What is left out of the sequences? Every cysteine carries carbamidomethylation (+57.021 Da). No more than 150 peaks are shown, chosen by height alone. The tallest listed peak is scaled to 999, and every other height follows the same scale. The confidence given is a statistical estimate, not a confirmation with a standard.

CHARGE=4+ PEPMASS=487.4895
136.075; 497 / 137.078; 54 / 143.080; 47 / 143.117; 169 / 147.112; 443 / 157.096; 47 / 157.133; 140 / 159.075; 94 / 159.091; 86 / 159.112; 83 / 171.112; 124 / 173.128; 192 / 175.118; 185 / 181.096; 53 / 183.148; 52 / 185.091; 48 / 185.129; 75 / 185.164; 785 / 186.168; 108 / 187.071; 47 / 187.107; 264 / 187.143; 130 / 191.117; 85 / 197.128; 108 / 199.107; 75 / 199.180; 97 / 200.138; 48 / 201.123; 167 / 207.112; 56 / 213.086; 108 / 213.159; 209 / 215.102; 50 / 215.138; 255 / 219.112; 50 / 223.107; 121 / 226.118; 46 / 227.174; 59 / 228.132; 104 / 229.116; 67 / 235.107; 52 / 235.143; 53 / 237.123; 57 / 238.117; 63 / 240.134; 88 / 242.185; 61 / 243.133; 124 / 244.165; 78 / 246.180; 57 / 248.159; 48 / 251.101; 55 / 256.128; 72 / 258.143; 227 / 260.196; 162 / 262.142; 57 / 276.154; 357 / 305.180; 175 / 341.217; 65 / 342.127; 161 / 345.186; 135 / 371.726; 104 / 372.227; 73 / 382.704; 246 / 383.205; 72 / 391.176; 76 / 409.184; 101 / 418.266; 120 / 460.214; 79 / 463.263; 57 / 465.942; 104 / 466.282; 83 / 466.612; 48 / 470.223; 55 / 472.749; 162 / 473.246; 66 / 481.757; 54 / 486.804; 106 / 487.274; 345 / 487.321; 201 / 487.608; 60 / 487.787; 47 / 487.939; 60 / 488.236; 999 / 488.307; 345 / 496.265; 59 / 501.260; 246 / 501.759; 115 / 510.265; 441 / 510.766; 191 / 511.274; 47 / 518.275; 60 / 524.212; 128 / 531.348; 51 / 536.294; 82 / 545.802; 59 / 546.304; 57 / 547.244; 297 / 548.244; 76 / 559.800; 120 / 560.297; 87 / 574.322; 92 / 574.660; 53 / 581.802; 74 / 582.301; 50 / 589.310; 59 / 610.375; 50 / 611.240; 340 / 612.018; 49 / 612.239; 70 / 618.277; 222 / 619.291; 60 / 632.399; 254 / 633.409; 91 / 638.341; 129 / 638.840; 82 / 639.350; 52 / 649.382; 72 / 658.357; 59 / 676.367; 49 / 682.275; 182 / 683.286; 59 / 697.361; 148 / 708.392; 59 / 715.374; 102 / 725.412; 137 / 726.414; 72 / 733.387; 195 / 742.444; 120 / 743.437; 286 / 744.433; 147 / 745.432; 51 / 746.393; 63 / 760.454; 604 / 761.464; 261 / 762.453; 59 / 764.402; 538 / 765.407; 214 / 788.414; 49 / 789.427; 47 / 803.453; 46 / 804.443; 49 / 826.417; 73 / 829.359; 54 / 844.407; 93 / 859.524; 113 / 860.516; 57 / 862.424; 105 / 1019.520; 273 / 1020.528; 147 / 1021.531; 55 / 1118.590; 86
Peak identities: 175.118 y1, 238.117 PTG-H2O internal, 240.134 TGV-H2O internal, 256.128 PTG internal, 258.143 TGV internal, 345.186 y3-CH4SO, 382.704 b6++, 383.205 b6++ iso1, 391.176 y3-H2O, 409.184 y3, 460.214 y4-CH4SO, 472.749 b8-H2O++, 481.757 b8++, 501.260 b9-H2O++, 501.759 b9-H2O++ iso1, 510.265 b9++, 510.766 b9++ iso1, 518.275 b4-H2O, 524.212 y4, 536.294 b4, 547.244 y5-CH4SO, 548.244 y5-CH4SO iso1, 559.800 b10++, 560.297 b10++ iso1, 611.240 y5, 612.239 y5 iso1, 649.382 b5, 682.275 y6, 746.393 b6-H2O, 764.402 b6, 765.407 b6 iso1, 829.359 y7, 1019.520 b9, 1020.528 b9 iso1, 1021.531 b9 iso2, 1118.590 b10
Call: LRHEIDPTGVFASDM(ox)SR
ID confidence: 0.99
Modifications: oxidation on M15; Molecular formula: C82H131N25O28S; Calculated monoisotopic mass: 1945.9316 Da; Mass error: -1.4 ppm; Matched intensity: 28%; Neutral mass: 1945.929 Da; Order taken from the database: L1-E4, P7-T8, M15-S16

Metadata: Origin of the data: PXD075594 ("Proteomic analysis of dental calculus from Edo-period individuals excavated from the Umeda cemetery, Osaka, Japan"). Experimental condition: organism: Homo sapiens; material: dental calculus (archaeological). Enzyme: trypsin. The measurements used Q Exactive Plus as the mass spectrometer and HCD for fragmentation.